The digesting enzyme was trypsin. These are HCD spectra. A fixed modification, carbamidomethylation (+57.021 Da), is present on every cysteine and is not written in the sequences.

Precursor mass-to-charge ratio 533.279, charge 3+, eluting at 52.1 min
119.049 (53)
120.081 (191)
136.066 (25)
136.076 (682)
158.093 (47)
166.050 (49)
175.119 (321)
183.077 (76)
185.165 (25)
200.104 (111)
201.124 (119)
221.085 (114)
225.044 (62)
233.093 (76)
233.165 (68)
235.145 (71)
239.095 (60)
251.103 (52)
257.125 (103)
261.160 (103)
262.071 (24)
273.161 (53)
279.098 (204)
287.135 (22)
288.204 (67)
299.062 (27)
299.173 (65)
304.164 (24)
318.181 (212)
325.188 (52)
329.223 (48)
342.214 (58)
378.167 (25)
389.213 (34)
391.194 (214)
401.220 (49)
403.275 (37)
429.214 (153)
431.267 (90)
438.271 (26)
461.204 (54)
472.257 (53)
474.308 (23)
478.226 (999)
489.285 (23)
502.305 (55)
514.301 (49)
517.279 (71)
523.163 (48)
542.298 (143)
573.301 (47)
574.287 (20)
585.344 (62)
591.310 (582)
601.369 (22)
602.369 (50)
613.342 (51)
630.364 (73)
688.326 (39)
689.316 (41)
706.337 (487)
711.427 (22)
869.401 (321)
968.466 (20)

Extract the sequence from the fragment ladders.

The 3+ precursor at m/z 533.279 corresponds to a neutral mass of 1596.815 Da.

Here is the y series, read from the C-terminus and starting from water plus a proton (19.018):
y1 175.119: +156.101 = R
y2 304.164: +129.045 = E
y3 391.194: +87.030 = S
y4 478.226: +87.032 = S
y5 591.310: +113.084 = L/I
y6 706.337: +115.027 = D
y7 869.401: +163.064 = Y
y8 968.466: +99.065 = V
Last y -> MH+ (whole peptide): 629.36 = an unassigned stretch

b series from the N-terminal end, starting value H+ (1.007):
b2 200.104: +199.097 = possibly A + Q (order not shown)
b3 257.125: +57.021 = G
b5 517.279: +260.154 = possibly F + L/I (order not shown)
b6 630.364: +113.085 = L/I

What the steps support is <gap 199.097>G<gap 260.154>LVYDLSSER; they leave the rest open. Any L could be I.

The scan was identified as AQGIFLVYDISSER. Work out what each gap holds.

- AQ: calculated 199.096, observed 199.097
- IF: calculated 260.152, observed 260.154
The whole peptide comes to 1596.815 Da, against 1596.815 measured.

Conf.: 0.99
Assigned peaks:
Imm-F 120.08
Imm-Y 136.08
y1-17 158.09
y1 175.12
b2-17 183.08
b2 200.10
IS internal 201.12
IF-28 internal 233.17
YD-28 internal 251.10
b3 257.13
IF internal 261.16
YD internal 279.10
y2-17 287.14
QGI internal 299.17
y2 304.16
GIF internal 318.18
VYD internal 378.17
y3 391.19
GIFL internal 431.27
y4-17 461.20
y4 478.23
a5 489.29
b5 517.28
y5-18 573.30
y5-17 574.29
y5 591.31
a6 602.37
b6-17 613.34
b6 630.36
y6-18 688.33
y6-17 689.32
y6 706.34
y7 869.40
y8 968.47